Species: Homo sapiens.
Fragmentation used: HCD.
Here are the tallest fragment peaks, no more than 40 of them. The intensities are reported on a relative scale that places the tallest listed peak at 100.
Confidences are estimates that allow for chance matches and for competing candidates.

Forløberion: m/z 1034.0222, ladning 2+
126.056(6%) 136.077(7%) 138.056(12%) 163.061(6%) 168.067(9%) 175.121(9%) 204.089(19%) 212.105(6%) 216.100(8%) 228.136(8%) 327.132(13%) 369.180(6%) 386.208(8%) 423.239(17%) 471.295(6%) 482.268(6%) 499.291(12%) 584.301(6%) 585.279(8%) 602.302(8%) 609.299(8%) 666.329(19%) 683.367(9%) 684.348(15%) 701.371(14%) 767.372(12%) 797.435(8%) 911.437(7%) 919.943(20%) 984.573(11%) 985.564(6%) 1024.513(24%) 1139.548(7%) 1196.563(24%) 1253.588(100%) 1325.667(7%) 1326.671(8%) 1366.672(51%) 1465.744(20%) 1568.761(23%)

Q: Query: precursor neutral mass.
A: 2066.030 Da [(m/z − 1.00728) × 2].

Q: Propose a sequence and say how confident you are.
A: {"ITNLC[Carbamidomethyl]VIGGDGSLTGADTFR": 0.99}

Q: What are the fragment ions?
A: 175.12 y(1); 423.24 y(3); 609.30 y(5); 666.33 y(6); 767.37 y(7); 1024.51 y(10); 1139.55 y(11); 1196.56 y(12); 1253.59 y(13); 1366.67 y(14); 1465.74 y(15); 602.30 b(5); 701.37 b(6); 585.28 b(5)-NH3; 683.37 b(6)-H2O; 684.35 b(6)-NH3; 797.44 b(7)-NH3; 216.10 int TN; 228.14 int NL

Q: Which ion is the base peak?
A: The peak at m/z 1253.588 is assigned to y(13), which represents the last 13 residues (GGDGSLTGADTFR), charge 1+.

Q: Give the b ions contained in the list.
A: b5 and b6.

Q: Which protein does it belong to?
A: ATP-dependent 6-phosphofructokinase, muscle type (PFKM, P08237), residues 110 to 129.

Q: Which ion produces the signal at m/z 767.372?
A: The annotation at m/z 767.372 is y(7), which stands for the last 7 residues (TGADTFR), charge 1+.